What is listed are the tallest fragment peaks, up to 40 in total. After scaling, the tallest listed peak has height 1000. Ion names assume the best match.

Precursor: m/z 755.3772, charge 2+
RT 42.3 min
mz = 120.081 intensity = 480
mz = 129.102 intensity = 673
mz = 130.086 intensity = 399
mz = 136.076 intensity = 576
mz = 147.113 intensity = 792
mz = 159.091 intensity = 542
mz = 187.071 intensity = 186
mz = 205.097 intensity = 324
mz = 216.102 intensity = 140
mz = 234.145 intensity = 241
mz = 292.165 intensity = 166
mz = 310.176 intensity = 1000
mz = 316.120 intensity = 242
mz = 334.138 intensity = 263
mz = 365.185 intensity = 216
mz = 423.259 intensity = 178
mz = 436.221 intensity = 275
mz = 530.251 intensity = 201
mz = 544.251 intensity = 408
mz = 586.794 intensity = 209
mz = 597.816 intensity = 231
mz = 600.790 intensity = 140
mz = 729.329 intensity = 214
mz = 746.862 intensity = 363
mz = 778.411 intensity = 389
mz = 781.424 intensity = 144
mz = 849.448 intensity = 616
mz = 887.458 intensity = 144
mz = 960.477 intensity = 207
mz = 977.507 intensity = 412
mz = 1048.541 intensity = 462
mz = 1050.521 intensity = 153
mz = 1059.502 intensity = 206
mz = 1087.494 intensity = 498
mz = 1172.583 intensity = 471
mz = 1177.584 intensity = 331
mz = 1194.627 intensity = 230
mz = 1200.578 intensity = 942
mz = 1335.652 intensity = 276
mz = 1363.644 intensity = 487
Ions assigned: 147.11 y1; 310.18 y2; 423.26 y3; 781.42 y6; 1194.63 y9; 597.82 y9(2+); 729.33 b5; 1087.49 b8; 544.25 b8(2+); 1200.58 b9; 600.79 b9(2+); 1363.64 b10; 129.10 y1-18; 130.09 y1-17; 292.17 y2-18; 1059.50 a8; 1172.58 a9; 1335.65 a10; 746.86 p-17(2+); 120.08 imm F; 136.08 imm Y; 159.09 imm W
Proposed peptides:
1. WEQERPNFLYK, high
Modifications: none; Molecular formula: C71H100N18O19; Theoretical neutral mass: 1508.7412 Da; Explained intensity: 65%; Cleavages seen: 5 of 10; Observed mass: 1508.740 Da; Residues the ladder does not order: W1-E2, Q3-R5, P6-F8

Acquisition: Species sampled: Maribacter sp. MAR_2009_72. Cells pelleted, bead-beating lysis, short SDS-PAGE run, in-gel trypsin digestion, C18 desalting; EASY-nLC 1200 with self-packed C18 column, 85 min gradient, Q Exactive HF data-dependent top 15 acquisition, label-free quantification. Sample conditions: strain: MAR_2009_72 (DSM 29384); material: cells; medium: HaHa_100V with 0.3 g/L casamino acids; treatment: galactose; dose: 2 g/L; time: harvest at OD600 0.25. The proteins had been digested by trypsin. Spectra were recorded on Q Exactive HF using HCD fragmentation.